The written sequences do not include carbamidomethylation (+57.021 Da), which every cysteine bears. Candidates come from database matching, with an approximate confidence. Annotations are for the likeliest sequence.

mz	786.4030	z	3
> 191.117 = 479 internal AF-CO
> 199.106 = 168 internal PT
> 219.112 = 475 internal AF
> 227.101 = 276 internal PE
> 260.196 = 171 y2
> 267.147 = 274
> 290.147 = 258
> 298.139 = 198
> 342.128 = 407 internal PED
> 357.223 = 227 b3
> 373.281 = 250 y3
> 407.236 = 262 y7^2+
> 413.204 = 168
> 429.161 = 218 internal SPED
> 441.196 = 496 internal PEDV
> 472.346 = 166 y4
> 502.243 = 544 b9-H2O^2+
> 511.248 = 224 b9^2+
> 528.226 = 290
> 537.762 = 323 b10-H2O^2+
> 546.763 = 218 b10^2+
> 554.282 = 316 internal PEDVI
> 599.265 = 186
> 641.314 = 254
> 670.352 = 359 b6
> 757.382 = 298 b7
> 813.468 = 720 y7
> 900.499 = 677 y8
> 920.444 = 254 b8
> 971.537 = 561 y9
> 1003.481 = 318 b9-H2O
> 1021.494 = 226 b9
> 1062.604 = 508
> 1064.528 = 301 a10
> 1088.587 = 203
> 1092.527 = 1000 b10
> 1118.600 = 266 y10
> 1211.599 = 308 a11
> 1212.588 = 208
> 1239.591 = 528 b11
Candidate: SLRPTDSYTAFFASPEDVIIK - confident
Mods: none | Formula: C108H165N25O34 | Calculated monoisotopic mass: 2356.1951 Da | Backbone bonds with an ion: 13 of 20 | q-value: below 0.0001 | Protein match: Nucleotidyltransferase (NITMOv2_2600, A0A0K2GDI5) | Residues: 112-132 | Precursor neutral mass: 2356.187 Da

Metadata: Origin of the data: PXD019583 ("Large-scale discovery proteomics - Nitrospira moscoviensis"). The analysed material came from Nitrospira moscoviensis. Sample conditions: run type: fraction series; strain: M-1; genome: NZ_CP011801.1; material: cells; medium: NOB mineral salts medium with nitrite; setting: membrane bioreactor, steady state; extract: soluble protein fraction, high pH reversed-phase fractionated; fraction: high pH fraction 6. Protease: trypsin. Mass spectrometer: Q Exactive.